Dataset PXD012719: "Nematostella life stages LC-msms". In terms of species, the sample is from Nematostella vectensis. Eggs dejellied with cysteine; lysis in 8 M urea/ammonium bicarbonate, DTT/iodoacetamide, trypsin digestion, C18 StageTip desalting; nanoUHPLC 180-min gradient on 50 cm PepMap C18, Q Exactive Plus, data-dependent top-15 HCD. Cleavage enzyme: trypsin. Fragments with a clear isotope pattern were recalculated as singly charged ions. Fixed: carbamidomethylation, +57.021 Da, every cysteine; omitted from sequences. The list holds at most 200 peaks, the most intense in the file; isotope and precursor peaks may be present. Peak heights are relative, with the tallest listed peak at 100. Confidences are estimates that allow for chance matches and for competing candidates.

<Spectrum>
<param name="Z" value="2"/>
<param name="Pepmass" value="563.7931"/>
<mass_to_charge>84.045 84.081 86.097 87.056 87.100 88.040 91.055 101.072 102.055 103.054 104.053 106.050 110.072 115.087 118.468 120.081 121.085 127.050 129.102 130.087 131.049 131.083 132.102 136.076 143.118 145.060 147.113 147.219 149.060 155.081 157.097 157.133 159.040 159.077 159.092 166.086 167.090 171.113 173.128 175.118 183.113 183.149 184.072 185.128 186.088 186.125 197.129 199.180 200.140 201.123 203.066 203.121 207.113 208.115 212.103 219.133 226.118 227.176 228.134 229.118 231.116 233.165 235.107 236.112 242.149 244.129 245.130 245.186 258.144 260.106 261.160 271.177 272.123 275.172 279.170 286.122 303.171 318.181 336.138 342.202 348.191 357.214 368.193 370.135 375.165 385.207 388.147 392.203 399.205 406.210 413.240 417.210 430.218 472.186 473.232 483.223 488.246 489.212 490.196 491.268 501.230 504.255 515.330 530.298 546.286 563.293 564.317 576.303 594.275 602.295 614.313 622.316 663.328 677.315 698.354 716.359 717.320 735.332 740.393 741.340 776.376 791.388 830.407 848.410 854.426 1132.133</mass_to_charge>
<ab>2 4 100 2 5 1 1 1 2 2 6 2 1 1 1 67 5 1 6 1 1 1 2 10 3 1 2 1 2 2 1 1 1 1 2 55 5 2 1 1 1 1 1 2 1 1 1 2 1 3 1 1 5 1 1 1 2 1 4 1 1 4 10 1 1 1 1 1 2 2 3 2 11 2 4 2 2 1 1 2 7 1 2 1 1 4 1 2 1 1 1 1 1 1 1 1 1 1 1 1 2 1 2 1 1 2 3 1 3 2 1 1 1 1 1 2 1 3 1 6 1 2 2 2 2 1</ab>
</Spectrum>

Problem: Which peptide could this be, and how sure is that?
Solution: YALLDSAGGLF
Posterior probability: 0.98

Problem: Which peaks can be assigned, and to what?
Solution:
immonium L/I	86.10
immonium L/I isotope	87.10
immonium D	88.04
immonium F	120.08
immonium F isotope	121.09
immonium Y	136.08
GL-CO internal	143.12
AL-CO internal	157.13
SA internal	159.08
y1	166.09
y1 isotope	167.09
GL internal	171.11
AL internal	185.13
AGG internal	186.09
LL-CO internal	199.18
LD-CO internal	201.12
DS internal	203.07
a2	207.11
a2 isotope	208.12
LL internal	227.18
GGL internal	228.13
LD internal	229.12
b2	235.11
b2 isotope	236.11
y2-H2O	261.16
y2	279.17
y3-H2O	318.18
LLD internal	342.20
b3	348.19
ALLD internal	413.24
b5	576.30
b6	663.33
b7-H2O	716.36
b8	791.39
b9-H2O	830.41
b9	848.41

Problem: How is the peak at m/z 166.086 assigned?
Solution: You are looking at y1 at m/z 166.086, which corresponds to the last residue (F), charge 1+.

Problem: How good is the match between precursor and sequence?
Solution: m/z calculated: 563.7926. Resulting error: +0.9 ppm.